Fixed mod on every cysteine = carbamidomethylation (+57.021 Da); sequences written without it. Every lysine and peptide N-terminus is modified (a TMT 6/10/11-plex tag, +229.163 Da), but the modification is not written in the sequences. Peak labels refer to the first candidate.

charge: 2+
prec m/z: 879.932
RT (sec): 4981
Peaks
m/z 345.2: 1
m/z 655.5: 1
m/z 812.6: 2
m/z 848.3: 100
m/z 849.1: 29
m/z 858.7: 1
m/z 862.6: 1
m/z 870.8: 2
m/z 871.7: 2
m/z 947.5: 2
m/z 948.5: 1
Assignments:
  655.5 b(3) +DFY
  947.5 b(5) +YE
  870.8 prec-H2O²⁺
  948.5 b(5) 13C
Candidates, best first:
1. DFYYETM(+15.99)YILR [90%]
Calculated mass: 1757.8537 Da
Bonds covered: 2 of 10
Organism: Synechococcus elongatus
Measured neutral mass: 1757.849 Da

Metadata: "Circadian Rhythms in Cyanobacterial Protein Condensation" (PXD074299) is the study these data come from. Sample: Synechococcus elongatus PCC 7942 = FACHB-805. The sample: strain: PCC 7942; time: dawn; extract: soluble supernatant fraction. Protease used: trypsin. The spectra come from Orbitrap Fusion Lumos, and fragmentation was by CID. The fragment scans are low resolution (about ±0.5 m/z).